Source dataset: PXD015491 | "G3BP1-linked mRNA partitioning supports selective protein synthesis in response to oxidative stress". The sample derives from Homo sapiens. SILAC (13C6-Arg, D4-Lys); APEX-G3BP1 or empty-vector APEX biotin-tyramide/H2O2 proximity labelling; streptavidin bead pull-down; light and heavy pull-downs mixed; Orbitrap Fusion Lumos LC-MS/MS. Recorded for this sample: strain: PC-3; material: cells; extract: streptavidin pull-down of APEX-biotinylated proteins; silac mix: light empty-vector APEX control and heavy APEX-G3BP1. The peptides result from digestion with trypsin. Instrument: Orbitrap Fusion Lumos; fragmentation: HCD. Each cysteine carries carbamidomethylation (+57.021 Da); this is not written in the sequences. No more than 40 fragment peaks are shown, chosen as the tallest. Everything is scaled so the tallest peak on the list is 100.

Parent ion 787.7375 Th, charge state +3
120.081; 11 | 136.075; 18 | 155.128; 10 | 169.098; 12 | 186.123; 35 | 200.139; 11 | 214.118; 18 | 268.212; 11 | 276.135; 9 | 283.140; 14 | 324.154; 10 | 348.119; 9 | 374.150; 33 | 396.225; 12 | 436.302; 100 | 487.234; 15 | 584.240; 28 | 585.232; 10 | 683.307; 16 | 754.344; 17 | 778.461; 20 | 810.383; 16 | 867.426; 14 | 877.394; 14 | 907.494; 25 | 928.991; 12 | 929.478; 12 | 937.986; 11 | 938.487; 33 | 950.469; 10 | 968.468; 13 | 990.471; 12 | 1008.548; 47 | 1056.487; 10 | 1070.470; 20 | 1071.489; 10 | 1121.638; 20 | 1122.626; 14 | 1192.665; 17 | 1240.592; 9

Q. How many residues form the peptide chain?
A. A total of 21 residues.

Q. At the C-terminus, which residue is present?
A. Lysine (K).

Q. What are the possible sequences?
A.
1. NVCLPPEMEVALTEDQVPALK[Label:13C(6)15N(2)] - near certain

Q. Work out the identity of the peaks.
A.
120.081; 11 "unknown" | 136.075; 18 "unknown" | 155.128; 10 "y1+" | 169.098; 12 "internal-PA" | 186.123; 35 "a2+" | 200.139; 11 "unknown" | 214.118; 18 "b2+" | 268.212; 11 "y2+" | 276.135; 9 "unknown" | 283.140; 14 "unknown" | 324.154; 10 "internal-PPE" | 348.119; 9 "unknown" | 374.150; 33 "b3+" | 396.225; 12 "internal-QVPA" | 436.302; 100 "y4+" | 487.234; 15 "b4+" | 584.240; 28 "internal-PPEME" | 585.232; 10 "unknown" | 683.307; 16 "internal-PPEMEV" | 754.344; 17 "unknown" | 778.461; 20 "y7+" | 810.383; 16 "b7+" | 867.426; 14 "unknown" | 877.394; 14 "unknown" | 907.494; 25 "y8+" | 928.991; 12 "y17-H2O++" | 929.478; 12 "y17-NH3++" | 937.986; 11 "y17++" | 938.487; 33 "unknown" | 950.469; 10 "unknown" | 968.468; 13 "unknown" | 990.471; 12 "unknown" | 1008.548; 47 "y9+" | 1056.487; 10 "unknown" | 1070.470; 20 "b9+" | 1071.489; 10 "unknown" | 1121.638; 20 "y10+" | 1122.626; 14 "unknown" | 1192.665; 17 "y11+" | 1240.592; 9 "b11+"

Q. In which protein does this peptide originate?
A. Microtubule-associated protein 4 (MAP4, P27816), residues 533 to 553.

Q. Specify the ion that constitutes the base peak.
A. m/z 436.302 is labelled y4+, which refers to the last 4 residues (PALK), charge 1+.

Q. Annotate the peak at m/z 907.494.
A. That peak, m/z 907.494, is y8+: the last 8 residues (EDQVPALK), charge 1+.